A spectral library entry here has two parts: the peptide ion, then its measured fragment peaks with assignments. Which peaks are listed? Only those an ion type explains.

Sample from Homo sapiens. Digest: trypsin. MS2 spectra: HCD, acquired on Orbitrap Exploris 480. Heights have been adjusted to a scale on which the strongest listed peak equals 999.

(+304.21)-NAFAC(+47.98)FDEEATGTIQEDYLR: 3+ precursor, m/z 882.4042
120.081 / 999 <Imm-F>; 136.075 / 181 <Imm-Y>; 155.081 / 59 <int AT-H2O>; 159.076 / 57 <int TG>; 173.092 / 66 <int AT>; 175.119 / 274 <y1+>; 217.081 / 77 <int DE-CO>; 241.081 / 101 <int EE-H2O>; 245.076 / 244 <int DE>; 259.092 / 100 <int EE>;
263.102 / 89 <int FD>; 288.202 / 73 <y2+>; 305.214 / 167 <tag ion>; 414.096 / 57 <int C(+47.98)FD>; 419.256 / 305 <b1+>; 451.266 / 278 <y3+>; 462.299 / 57 <a2+>; 485.132 / 89 <int AC(+47.98)FD>; 490.293 / 453 <b2+>; 566.292 / 118 <y4+>;
609.367 / 90 <a3+>; 637.362 / 590 <b3+>; 691.371 / 56 <b4-NH3+>; 695.334 / 211 <y5+>; 708.399 / 696 <b4+>; 805.383 / 56 <y6-H2O+>; 806.366 / 79 <y6-NH3+>; 823.393 / 453 <y6+>; 859.390 / 139 <b5+>; 936.477 / 256 <y7+>;
1037.525 / 152 <y8+>; 1076.534 / 67 <y9-H2O+>; 1094.546 / 462 <y9+>; 1177.582 / 76 <y10-H2O+>; 1195.593 / 278 <y10+>; 1248.617 / 81 <y11-H2O+>; 1266.628 / 146 <y11+>
P(correct): 0.90

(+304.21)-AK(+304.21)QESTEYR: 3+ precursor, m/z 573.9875
112.087 / 63 <Imm-R-NH3>; 136.075 / 261 <Imm-Y>; 158.092 / 174 <y1-NH3+>; 175.119 / 741 <y1+>; 305.214 / 225 <tag ion>; 321.155 / 171 <y2-NH3+>; 338.182 / 999 <y2+>; 348.256 / 62 <a1+>; 376.251 / 146 <b1+>; 404.780 / 78 <b2++>;
468.810 / 83 <b3++>; 533.332 / 74 <b4++>; 576.845 / 69 <b5++>; 627.370 / 121 <b6++>; 655.304 / 284 <y5+>; 691.891 / 274 <b7++>; 784.344 / 70 <y6+>; 912.406 / 114 <y7+>
P(correct): 0.99

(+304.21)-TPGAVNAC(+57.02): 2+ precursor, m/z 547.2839
155.081 / 35 <int PG>; 158.092 / 100 <int NA-CO>; 179.048 / 786 <y1+>; 186.087 / 107 <int NA>; 214.118 / 76 <int VN>; 226.118 / 62 <int PGA>; 250.085 / 263 <y2+>; 285.155 / 41 <int AVN>; 305.214 / 141 <tag ion>; 347.101 / 65 <y3-NH3+>;
364.127 / 28 <y3+>; 378.266 / 57 <a1+>; 406.261 / 602 <b1+>; 439.229 / 35 <int PGAVN>; 510.266 / 31 <int PGAVNA>; 560.335 / 350 <b3+>; 603.377 / 229 <a4+>; 631.372 / 999 <b4+>; 702.446 / 64 <a5+>; 730.440 / 261 <b5+>;
816.488 / 21 <a6+>; 844.483 / 101 <b6+>
P(correct): 0.99

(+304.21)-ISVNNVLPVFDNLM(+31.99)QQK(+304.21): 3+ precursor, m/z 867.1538
120.081 / 328 <Imm-F>; 169.133 / 269 <int PV-CO>; 186.123 / 40 <int VN-CO>; 197.128 / 216 <int PV>; 211.144 / 39 <int LP>; 214.118 / 40 <int VN>; 229.093 / 113 <int NN>; 305.214 / 159 <tag ion>; 344.196 / 49 <int PVF>; 377.145 / 66 <int FDN>;
390.303 / 43 <a1+>; 418.298 / 274 <b1+>; 451.319 / 572 <y1+>; 459.223 / 139 <int PVFD>; 487.318 / 66 <b2-H2O+>; 505.330 / 234 <b2+>; 562.350 / 95 <y2-NH3+>; 573.266 / 76 <int PVFDN>; 579.378 / 235 <y2+>; 586.388 / 50 <b3-H2O+>;
604.398 / 296 <b3+>; 686.349 / 66 <int PVFDNL>; 690.408 / 102 <y3-NH3+>; 707.435 / 171 <y3+>; 718.440 / 489 <b4+>; 778.408 / 41 <y10++>; 804.490 / 63 <a5+>; 815.459 / 50 <b5-NH3+>; 832.483 / 999 <b5+>; 853.439 / 47 <y4-NH3+>;
870.466 / 356 <y4+>; 903.557 / 140 <a6+>; 931.552 / 656 <b6+>; 983.552 / 84 <y5+>; 1027.611 / 51 <b7-NH3+>; 1044.635 / 518 <b7+>; 1097.595 / 110 <y6+>; 1212.620 / 131 <y7+>; 1359.692 / 98 <y8+>; 1538.779 / 60 <y10-NH3+>;
1555.811 / 169 <y10+>
P(correct): 0.90